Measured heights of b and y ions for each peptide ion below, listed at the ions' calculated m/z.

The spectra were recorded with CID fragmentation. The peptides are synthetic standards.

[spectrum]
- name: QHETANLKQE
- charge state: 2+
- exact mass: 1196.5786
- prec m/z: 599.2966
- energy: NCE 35
Peak m/z	rel_int	assignment
266.125	9.1	b2+
276.119	22.7	y2+
395.167	13.6	b3+
404.214	31.8	y3+
517.298	100.0	y4+
535.267	9.1	y9++
567.252	13.6	b5+
631.341	18.2	y5+
702.378	18.2	y6+
803.426	27.3	y7+
922.474	31.8	b8+
932.468	40.9	y8+

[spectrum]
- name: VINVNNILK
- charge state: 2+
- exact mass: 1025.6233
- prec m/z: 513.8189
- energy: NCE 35
Peak m/z	rel_int	assignment
147.113	1.0	y1+
213.160	22.0	b2+
260.197	5.0	y2+
327.203	9.0	b3+
373.281	1.0	y3+
407.743	8.0	y7++
426.271	6.0	b4+
464.285	9.0	y8++
487.324	4.0	y4+
540.314	1.0	b5+
601.367	18.0	y5+
700.435	13.0	y6+
767.441	4.0	b7+
814.478	100.0	y7+
880.525	6.0	b8+
927.562	2.0	y8+

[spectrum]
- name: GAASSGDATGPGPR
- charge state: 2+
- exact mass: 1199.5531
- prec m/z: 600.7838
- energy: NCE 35
Peak m/z	rel_int	assignment
200.103	4.0	b3+
272.172	4.0	y2+
287.135	11.0	b4+
329.193	3.0	y3+
374.167	11.0	b5+
414.204	3.0	y9++
426.246	36.0	y4+
431.188	4.0	b6+
457.720	3.0	y10++
483.267	100.0	y5+
501.236	27.0	y11++
536.755	43.0	y12++
546.215	12.0	b7+
572.273	2.0	y13++
584.315	51.0	y6+
617.253	14.0	b8+
655.352	27.0	y7+
718.300	43.0	b9+
770.379	26.0	y8+
775.322	15.0	b10+
827.401	74.0	y9+
914.433	50.0	y10+
929.396	3.0	b12+
1001.465	21.0	y11+
1072.502	3.0	y12+

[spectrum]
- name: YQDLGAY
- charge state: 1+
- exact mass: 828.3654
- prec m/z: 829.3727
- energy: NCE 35
Peak m/z	rel_int	assignment
292.129	6.0	b2+
310.140	1.0	y3+
407.156	17.0	b3+
423.224	5.0	y4+
520.240	27.0	b4+
538.251	10.0	y5+
577.262	12.0	b5+
648.299	100.0	b6+
666.309	6.0	y6+

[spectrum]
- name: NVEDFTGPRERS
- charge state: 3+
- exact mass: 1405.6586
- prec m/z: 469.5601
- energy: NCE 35
Peak m/z	rel_int	assignment
214.119	13.0	b2+
343.161	2.0	b3+
351.188	3.0	y6++
401.712	1.0	y7++
458.188	16.0	b4+
475.246	2.0	y8++
532.760	10.0	y9++
597.281	100.0	y10++
646.815	3.0	y11++
651.315	9.0	b11++
763.326	2.0	b7+